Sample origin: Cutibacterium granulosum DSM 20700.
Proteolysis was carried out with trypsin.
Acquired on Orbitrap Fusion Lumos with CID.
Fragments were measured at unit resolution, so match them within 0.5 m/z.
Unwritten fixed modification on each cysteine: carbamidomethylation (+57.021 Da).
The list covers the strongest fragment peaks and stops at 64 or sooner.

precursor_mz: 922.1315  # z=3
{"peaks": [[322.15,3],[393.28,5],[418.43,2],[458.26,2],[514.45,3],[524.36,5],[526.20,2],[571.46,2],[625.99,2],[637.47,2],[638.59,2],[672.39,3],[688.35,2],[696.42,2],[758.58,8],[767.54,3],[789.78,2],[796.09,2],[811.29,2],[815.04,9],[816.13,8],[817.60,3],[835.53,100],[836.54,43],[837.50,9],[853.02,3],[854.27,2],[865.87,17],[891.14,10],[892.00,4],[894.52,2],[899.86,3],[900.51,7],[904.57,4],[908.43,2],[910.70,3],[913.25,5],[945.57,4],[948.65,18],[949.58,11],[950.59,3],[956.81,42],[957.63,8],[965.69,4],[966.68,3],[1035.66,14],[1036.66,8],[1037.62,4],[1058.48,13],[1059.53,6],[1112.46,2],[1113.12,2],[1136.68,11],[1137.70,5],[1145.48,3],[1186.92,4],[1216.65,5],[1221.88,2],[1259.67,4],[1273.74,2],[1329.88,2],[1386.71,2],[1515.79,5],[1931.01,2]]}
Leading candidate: VDTEDQQELSAGLEITSIPTLMAFR
Confidence in the match: confident, 99%
Modified residues: none
Molecular formula: C119H194N30O43S
Theoretical neutral mass: 2763.3637 Da
Precursor error: +3.3 ppm
Explained intensity: 75%
Backbone bonds with an ion: 16 of 24
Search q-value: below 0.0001
Protein: Thioredoxin (H641_09054, U1EU89)
Location: 55-79
Taxon: Cutibacterium granulosum
Measured neutral mass: 2763.373 Da
Order not shown by the fragments: V1-Q6, Q7-E8, P19-T20, F24-R25
Assigned peaks: {"y7": 835.53, "y7 isotope": 836.54, "b18-H2O^2+": 956.81, "y8": 948.65, "b16^2+": 865.87, "y9": 1035.66, "b9": 1058.48, "y8 isotope": 949.58, "y10": 1136.68, "b15^2+": 815.04, "y9 isotope": 1036.66, "b14^2+": 758.58, "b9 isotope": 1059.53, "y4": 524.36, "y3": 393.28, "b11": 1216.65, "y10 isotope": 1137.70, "b14": 1515.79, "b22^2+": 1186.92, "b8": 945.57, "b18^2+": 965.69, "y7-H2O": 817.60, "y2": 322.15, "y17^2+": 910.70, "b10": 1145.48, "b12": 1273.74, "b13": 1386.71, "y5": 637.47, "b6": 688.35}